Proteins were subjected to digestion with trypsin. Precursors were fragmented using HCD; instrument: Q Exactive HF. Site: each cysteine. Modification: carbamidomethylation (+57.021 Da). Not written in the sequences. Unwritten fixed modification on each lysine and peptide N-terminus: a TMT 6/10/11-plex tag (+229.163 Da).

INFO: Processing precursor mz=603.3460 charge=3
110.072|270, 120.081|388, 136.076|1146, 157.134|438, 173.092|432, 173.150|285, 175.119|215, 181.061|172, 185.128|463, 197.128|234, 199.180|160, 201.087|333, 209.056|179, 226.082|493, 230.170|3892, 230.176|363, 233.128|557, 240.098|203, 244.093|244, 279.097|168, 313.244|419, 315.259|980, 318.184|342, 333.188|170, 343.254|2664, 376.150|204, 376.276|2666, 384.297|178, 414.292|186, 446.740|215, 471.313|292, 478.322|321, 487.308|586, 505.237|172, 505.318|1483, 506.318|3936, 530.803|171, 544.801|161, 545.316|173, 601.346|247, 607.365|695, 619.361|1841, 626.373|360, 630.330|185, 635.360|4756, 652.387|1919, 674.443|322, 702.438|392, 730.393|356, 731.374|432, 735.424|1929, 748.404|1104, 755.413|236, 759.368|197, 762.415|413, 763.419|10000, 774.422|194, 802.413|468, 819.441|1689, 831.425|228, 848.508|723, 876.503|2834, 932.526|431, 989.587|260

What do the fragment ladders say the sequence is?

Taking the precursor at m/z 603.3460 with its charge of 3+, we get a neutral mass of 1807.016 Da.

Reading from the C-terminal end, the y series starts at water plus a proton (19.018):
y1 376.276: +357.258 = K(+229.16)
y2 505.318: +129.042 = E
y3 619.361: +114.043 = N
y4 748.404: +129.043 = E
y5 819.441: +71.037 = A
y6 932.526: +113.085 = L/I
What remains between the final y ion and the whole peptide (MH+)? 875.50 = a stretch of undetermined residues

From a start of one proton (1.007), the b ions read from the N-terminal end:
b1 343.254: +342.247 = L/I with the terminal +229.16
b2 506.318: +163.064 = Y
b3 635.360: +129.042 = E
b4 763.419: +128.059 = Q
b5 876.503: +113.084 = L/I
b6 989.587: +113.084 = L/I

The peptide in the match is LYEQILAENEK, at 1807.013 Da by calculation. These steps cannot tell L from I.

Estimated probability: 0.99
Peak labels: 136.08 (Imm-Y) | 157.13 (int. LA-CO) | 173.09 (int. AE-CO) | 185.13 (int. LA) | 201.09 (int. AE) | 226.08 (int. EN-H2O) | 230.17 (intact tag) | 244.09 (int. EN) | 315.26 (a1) | 343.25 (b1) | 376.28 (y1) | 478.32 (a2) | 487.31 (y2-H2O) | 505.32 (y2) | 506.32 (b2) | 601.35 (y3-H2O) | 607.37 (a3) | 619.36 (y3) | 635.36 (b3) | 730.39 (y4-H2O) | 731.37 (y4-NH3) | 735.42 (a4) | 748.40 (y4) | 763.42 (b4) | 802.41 (y5-NH3) | 819.44 (y5) | 848.51 (a5) | 876.50 (b5) | 932.53 (y6) | 989.59 (b6)
Another precursor seems to contribute: LDSTQVGDFLGDSAR/3 at m/z 603.98, with 175.12 (y1) | 333.19 (y3) | 505.24 (y5) | 545.32 (b3) | 774.42 (b5)